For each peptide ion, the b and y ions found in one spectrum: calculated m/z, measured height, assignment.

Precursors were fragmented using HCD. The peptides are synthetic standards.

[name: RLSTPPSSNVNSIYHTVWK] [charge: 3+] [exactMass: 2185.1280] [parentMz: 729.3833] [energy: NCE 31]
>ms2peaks
> 147.113|35 (y1)
> 278.166|27 (b5²⁺)
> 326.692|12 (b6²⁺)
> 333.192|48 (y2)
> 335.687|8 (y5²⁺)
> 357.224|8 (b3)
> 370.208|13 (b7²⁺)
> 417.219|18 (y6²⁺)
> 432.261|12 (y3)
> 458.272|95 (b4)
> 470.746|12 (b9²⁺)
> 517.277|8 (y8²⁺)
> 520.280|39 (b10²⁺)
> 533.308|26 (y4)
> 574.298|18 (y9²⁺)
> 577.302|5 (b11²⁺)
> 620.818|19 (b12²⁺)
> 623.833|7 (y10²⁺)
> 670.367|35 (y5)
> 680.854|4 (y11²⁺)
> 724.370|22 (y12²⁺)
> 739.410|30 (b7)
> 816.412|11 (y14²⁺)
> 826.442|33 (b8)
> 827.421|24 (b15²⁺)
> 833.430|58 (y6)
> 864.939|7 (y15²⁺)
> 877.945|20 (b16²⁺)
> 927.479|11 (b17²⁺)
> 940.485|100 (b9)
> 946.515|29 (y7)
> 1033.547|30 (y8)
> 1039.553|24 (b10)
> 1147.589|58 (y9)
> 1153.596|11 (b11)
> 1240.628|11 (b12)
> 1246.658|9 (y10)
> 1353.712|6 (b13)
> 1360.701|5 (y11)
> 1516.775|5 (b14)
$$$$

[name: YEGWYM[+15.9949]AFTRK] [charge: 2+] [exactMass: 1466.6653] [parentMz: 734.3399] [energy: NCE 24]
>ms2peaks
> 147.113|5 (y1)
> 293.113|39 (b2)
> 303.214|6 (y2)
> 350.135|20 (b3)
> 404.262|11 (y3)
> 466.737|4 (y7²⁺)
> 536.214|12 (b4)
> 551.330|14 (y4)
> 559.776|11 (y8²⁺)
> 588.287|100 (y9²⁺)
> 622.367|19 (y5)
> 652.808|23 (y10²⁺)
> 661.287|5 (b10²⁺)
> 699.277|6 (b5)
> 769.403|21 (y6)
> 846.313|2 (b6)
> 917.350|2 (b7)
> 932.466|47 (y7)
> 1064.418|2 (b8)
> 1118.545|7 (y8)
> 1175.567|34 (y9)
> 1304.609|3 (y10)
> 1321.567|4 (b10)
$$$$

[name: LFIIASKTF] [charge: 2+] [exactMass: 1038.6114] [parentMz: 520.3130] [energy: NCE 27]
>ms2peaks
> 166.086|10 (y1)
> 261.160|100 (b2)
> 267.134|6 (y2)
> 333.695|2 (y6²⁺)
> 374.244|34 (b3)
> 390.237|8 (y7²⁺)
> 395.229|8 (y3)
> 463.771|1 (y8²⁺)
> 482.261|20 (y4)
> 487.328|4 (b4)
> 553.298|61 (y5)
> 558.365|2 (b5)
> 645.397|1 (b6)
> 666.382|69 (y6)
> 773.492|1 (b7)
> 779.466|62 (y7)
> 874.540|4 (b8)
> 926.535|8 (y8)
$$$$

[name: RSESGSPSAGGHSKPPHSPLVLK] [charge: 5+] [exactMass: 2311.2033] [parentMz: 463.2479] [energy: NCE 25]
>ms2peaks
> 147.113|8 (y1)
> 230.611|1 (b4²⁺)
> 244.140|3 (b2)
> 259.122|1 (b5²⁺)
> 260.197|5 (y2)
> 285.205|3 (y5²⁺)
> 302.638|7 (b6²⁺)
> 328.721|2 (y6²⁺)
> 351.164|1 (b7²⁺)
> 359.265|1 (y3)
> 373.183|13 (b3)
> 397.250|1 (y7²⁺)
> 447.266|2 (y12³⁺)
> 466.273|1 (y13³⁺)
> 472.349|1 (y4)
> 485.281|7 (y14³⁺)
> 487.220|1 (b11²⁺)
> 494.303|18 (y9²⁺)
> 508.960|14 (y15³⁺)
> 517.237|63 (b5)
> 537.970|39 (y16³⁺)
> 558.350|1 (y10²⁺)
> 569.402|8 (y5)
> 570.321|100 (y17³⁺)
> 599.332|6 (y18³⁺)
> 601.866|3 (y11²⁺)
> 604.269|35 (b6)
> 618.339|3 (y19³⁺)
> 647.350|1 (y20³⁺)
> 656.434|5 (y6)
> 670.396|1 (y12²⁺)
> 698.907|1 (y13²⁺)
> 727.417|5 (y14²⁺)
> 762.936|3 (y15²⁺)
> 793.493|1 (y7)
> 806.452|6 (y16²⁺)
> 890.546|2 (y8)
> 987.599|3 (y9)
$$$$

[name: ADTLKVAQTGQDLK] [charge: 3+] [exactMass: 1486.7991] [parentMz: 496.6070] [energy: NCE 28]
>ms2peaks
> 147.113|13 (y1)
> 187.071|47 (b2)
> 260.197|51 (y2)
> 280.656|1 (y5²⁺)
> 288.119|13 (b3)
> 331.179|6 (y6²⁺)
> 375.224|9 (y3)
> 395.209|2 (y7²⁺)
> 401.203|4 (b4)
> 503.282|8 (y4)
> 529.298|2 (b5)
> 544.309|42 (y10²⁺)
> 560.304|46 (y5)
> 600.851|25 (y11²⁺)
> 628.366|9 (b6)
> 651.375|100 (y12²⁺)
> 661.352|73 (y6)
> 699.404|15 (b7)
> 708.888|45 (y13²⁺)
> 789.410|10 (y7)
> 827.462|9 (b8)
> 860.447|27 (y8)
> 959.516|27 (y9)
> 1087.611|7 (y10)
$$$$

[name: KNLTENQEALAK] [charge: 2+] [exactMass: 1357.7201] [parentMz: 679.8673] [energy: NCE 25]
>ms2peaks
> 147.113|40 (y1)
> 218.150|59 (y2)
> 243.145|21 (b2)
> 331.234|26 (y3)
> 356.229|26 (b3)
> 402.271|31 (y4)
> 414.714|2 (b7²⁺)
> 457.277|13 (b4)
> 479.235|11 (b8²⁺)
> 502.256|3 (y9²⁺)
> 514.754|24 (b9²⁺)
> 531.314|8 (y5)
> 558.798|3 (y10²⁺)
> 571.296|13 (b10²⁺)
> 586.320|16 (b5)
> 606.815|16 (b11²⁺)
> 615.820|19 (y11²⁺)
> 659.372|11 (y6)
> 700.362|5 (b6)
> 773.415|33 (y7)
> 828.421|5 (b7)
> 902.458|32 (y8)
> 957.464|17 (b8)
> 1003.505|72 (y9)
> 1028.501|30 (b9)
> 1116.589|52 (y10)
> 1141.585|41 (b10)
> 1212.622|33 (b11)
> 1230.632|100 (y11)
$$$$